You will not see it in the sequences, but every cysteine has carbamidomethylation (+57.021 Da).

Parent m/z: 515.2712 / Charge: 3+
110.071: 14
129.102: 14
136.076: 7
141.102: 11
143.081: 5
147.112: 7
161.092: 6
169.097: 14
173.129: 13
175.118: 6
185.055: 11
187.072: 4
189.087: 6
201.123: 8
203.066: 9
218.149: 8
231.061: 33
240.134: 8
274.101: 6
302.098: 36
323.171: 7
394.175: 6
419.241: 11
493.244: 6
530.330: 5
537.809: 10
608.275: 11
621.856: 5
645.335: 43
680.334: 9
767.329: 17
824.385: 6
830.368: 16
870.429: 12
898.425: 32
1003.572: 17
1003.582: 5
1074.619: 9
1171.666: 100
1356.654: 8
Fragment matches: y1-H2O = 129.102, int. AP-CO = 141.102, int. AA = 143.081, y1 = 147.112, int. ST-CO = 161.092, int. AP = 169.097, int. DA = 187.072, int. ST = 189.087, y2-NH3 = 201.123, a2 = 203.066, y2 = 218.149, b2 = 231.061, int. AAP = 240.134, a3 = 274.101, b3 = 302.098, y11^2+ = 537.809, y13^2+ = 621.856, y10 = 1003.582, y11 = 1074.619, y12 = 1171.666
Plausible peptides:
1. DDAAPAAGSTLDKIAK (prob. 0.90)
Formula: C65H110N18O25; Calculated mass: 1542.7890 Da; Precursor error: +1.8 ppm; Intensity explained: 54%; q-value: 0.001; From protein: Glutamate/aspartate import solute-binding protein (gltI, P37902); Location: 23-38; Neutral mass: 1542.792 Da; Peptide ends: one end was not made by the enzyme; Order not fixed by the main ion series: A7-I14

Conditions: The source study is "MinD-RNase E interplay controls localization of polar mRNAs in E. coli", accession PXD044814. In terms of species, the sample is from Escherichia coli. enzyme=trypsin. Acquisition instrument: Q Exactive Plus. Charge deconvolution was applied to those fragments whose charge was readable.